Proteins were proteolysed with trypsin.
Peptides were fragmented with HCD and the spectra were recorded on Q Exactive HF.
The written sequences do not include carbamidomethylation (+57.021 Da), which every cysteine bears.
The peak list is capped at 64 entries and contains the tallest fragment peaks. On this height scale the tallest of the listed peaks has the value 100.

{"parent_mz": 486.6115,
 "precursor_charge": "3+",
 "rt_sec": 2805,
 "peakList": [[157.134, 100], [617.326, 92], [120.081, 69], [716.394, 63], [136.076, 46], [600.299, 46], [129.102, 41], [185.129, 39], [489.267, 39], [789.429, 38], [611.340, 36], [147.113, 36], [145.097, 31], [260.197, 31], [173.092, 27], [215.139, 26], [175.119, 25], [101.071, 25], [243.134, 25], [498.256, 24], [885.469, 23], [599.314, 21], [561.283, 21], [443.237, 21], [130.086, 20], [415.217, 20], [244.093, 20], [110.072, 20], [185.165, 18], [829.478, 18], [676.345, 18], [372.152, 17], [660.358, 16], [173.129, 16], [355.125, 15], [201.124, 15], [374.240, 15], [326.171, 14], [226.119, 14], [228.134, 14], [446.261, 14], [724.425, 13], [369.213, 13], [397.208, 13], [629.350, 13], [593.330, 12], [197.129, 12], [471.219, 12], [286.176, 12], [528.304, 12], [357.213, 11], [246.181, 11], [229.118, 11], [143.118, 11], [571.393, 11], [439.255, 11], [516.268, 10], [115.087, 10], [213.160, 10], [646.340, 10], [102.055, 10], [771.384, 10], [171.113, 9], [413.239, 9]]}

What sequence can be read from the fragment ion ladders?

The precursor ion at m/z 486.6115 carries charge 3+, so its neutral mass is 1456.813 Da.

Start at 19.018 (water plus a proton) and follow the y series from the C-terminus:
y1 147.113: +128.095 = K
y2 246.181: +99.068 = V
y3 374.240: +128.059 = Q
y4 489.267: +115.027 = D
y5 617.326: +128.059 = Q
y6 716.394: +99.068 = V
y7 829.478: +113.084 = L/I
From the final y ion to the full peptide (MH+): 628.34 = an unresolved gap

b series, read from the N-terminus, starting from a proton (1.007):
b2 173.092: +172.085 = a gap, perhaps A + T
b3 286.176: +113.084 = L/I
b4 415.217: +129.041 = E
b5 528.304: +113.087 = L/I
b6 629.350: +101.046 = T

These steps get as far as <gap 172.085>LELTLVQDQVK, leaving the gaps open. Leu and Ile weigh the same, so both are written L.

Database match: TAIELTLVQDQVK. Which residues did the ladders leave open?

The gap of 172.085 is TA, calculated 172.085.
The peptide's calculated mass is 1456.814 Da.

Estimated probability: 99%
Matched peaks: 617.326 y5 | 716.394 y6 | 600.299 y5-NH3 | 129.102 y1-H2O | 489.267 y4 | 611.340 b6-H2O | 147.113 y1 | 145.097 a2 | 173.092 b2 | 101.071 imm. Q | 599.314 y5-H2O | 130.086 y1-NH3 | 415.217 b4 | 829.478 y7 | 372.152 int(QDQ) | 374.240 y3 | 724.425 b7-H2O | 397.208 b4-H2O | 629.350 b6 | 471.219 int(VQDQ) | 286.176 b3 | 528.304 b5 | 357.213 y3-NH3 | 246.181 y2 | 102.055 imm. E